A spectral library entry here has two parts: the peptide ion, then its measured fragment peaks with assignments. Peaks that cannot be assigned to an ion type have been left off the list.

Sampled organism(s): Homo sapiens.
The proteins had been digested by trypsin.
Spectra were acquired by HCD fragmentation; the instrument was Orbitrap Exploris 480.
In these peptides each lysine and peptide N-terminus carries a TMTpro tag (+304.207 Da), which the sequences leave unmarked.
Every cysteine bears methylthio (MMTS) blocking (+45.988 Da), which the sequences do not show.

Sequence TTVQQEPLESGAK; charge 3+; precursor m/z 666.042
183.149 81 int. PL-CO
211.144 45 int. PL
230.114 6 int. QE-CO
240.098 22 int. QE-H2O
243.134 11 int. LE
257.125 13 int. QQ
258.109 19 int. QE
305.215 29 intact tag
340.186 21 int. EPL
406.263 27 b1
451.320 66 y1
489.299 20 b2-H2O
507.310 78 b2
522.357 23 y2
578.383 21 a3
579.379 47 y3
588.368 19 b3-H2O
606.378 100 b3
648.399 7 y4-H2O
706.444 11 a4
734.437 63 b4
777.446 9 y5-H2O
795.453 27 y5
834.503 9 a5
862.495 23 b5
908.537 9 y6
963.544 11 a6
974.517 7 b6-NH3
991.538 40 b6
1005.590 17 y7
Reliability: confident

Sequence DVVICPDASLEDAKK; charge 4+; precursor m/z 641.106
185.092 10 int. PD-CO
213.087 32 int. PD
274.103 2 int. DAS
284.124 15 int. PDA
305.215 10 intact tag
362.084 9 int. CPD
371.156 5 int. PDAS
420.242 29 b1
442.315 5 y2²⁺
451.320 22 y1
477.834 15 y3²⁺
491.315 7 a2
519.310 49 b2
535.348 12 y4²⁺
590.384 9 a3
590.862 2 y5-H2O²⁺
599.869 16 y5²⁺
618.378 100 b3
656.409 8 y6²⁺
690.923 2 y7-H2O²⁺
699.927 7 y7²⁺
703.468 3 a4
731.462 42 b4
735.443 6 y8²⁺
748.417 3 int. EDAK
792.959 3 y9²⁺
841.483 2 y10²⁺
841.986 3 y10²⁺ iso1
880.459 19 b5
Reliability: confident

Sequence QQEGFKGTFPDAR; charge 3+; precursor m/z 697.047
112.087 3 immonium R-NH3
120.081 7 immonium F
158.093 5 y1-NH3
175.119 23 y1
229.130 7 y2-NH3
246.156 100 y2
305.215 22 intact tag
405.279 3 a1
433.273 9 b1
441.210 4 y4-NH3
458.237 5 y4
561.332 3 b2
605.303 3 y5
690.375 5 b3
747.395 3 b4
763.373 5 y7
894.467 3 b5
Reliability: confident